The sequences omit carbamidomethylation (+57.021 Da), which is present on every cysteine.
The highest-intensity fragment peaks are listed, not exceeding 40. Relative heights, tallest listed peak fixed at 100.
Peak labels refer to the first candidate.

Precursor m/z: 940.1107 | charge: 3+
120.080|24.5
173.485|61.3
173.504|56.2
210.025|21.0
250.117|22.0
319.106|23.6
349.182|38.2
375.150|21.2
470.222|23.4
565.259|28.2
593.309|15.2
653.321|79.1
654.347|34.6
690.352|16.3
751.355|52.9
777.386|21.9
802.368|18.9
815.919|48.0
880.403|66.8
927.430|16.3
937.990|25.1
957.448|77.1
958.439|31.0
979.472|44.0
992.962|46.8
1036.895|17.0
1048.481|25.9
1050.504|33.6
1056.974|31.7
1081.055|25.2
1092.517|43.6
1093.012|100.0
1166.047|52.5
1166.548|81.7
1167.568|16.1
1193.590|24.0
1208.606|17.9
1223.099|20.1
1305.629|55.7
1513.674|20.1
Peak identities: 120.080 = imm(F); 349.182 = y3; 375.150 = b4; 470.222 = b5-H2O; 565.259 = y5; 653.321 = y13++; 751.355 = y7; 880.403 = y8; 957.448 = y18++; 979.472 = y9; 992.962 = y19++; 1048.481 = y20-NH3++; 1050.504 = y10; 1056.974 = y20++; 1092.517 = y21++; 1093.012 = y21++ iso1; 1166.047 = y22++; 1166.548 = y22++ iso1; 1305.629 = y13; 1513.674 = b14
Assignment: TSGELFAQAPVDQFPGTAVESVTDSSR and a sodium ion in place of a proton (+21.982 Da), position not fixed by the fragments
How sure: good
Runners-up: none
Protein: Adaptin ear-binding coat-associated protein 2 (Necap2, Q9D1J1)
Organism: Mus musculus

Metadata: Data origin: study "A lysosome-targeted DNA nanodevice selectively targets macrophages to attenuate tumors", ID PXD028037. Organism of origin: Mus musculus. Protease: trypsin. Mass spectrometer Orbitrap Fusion Lumos, fragmentation HCD.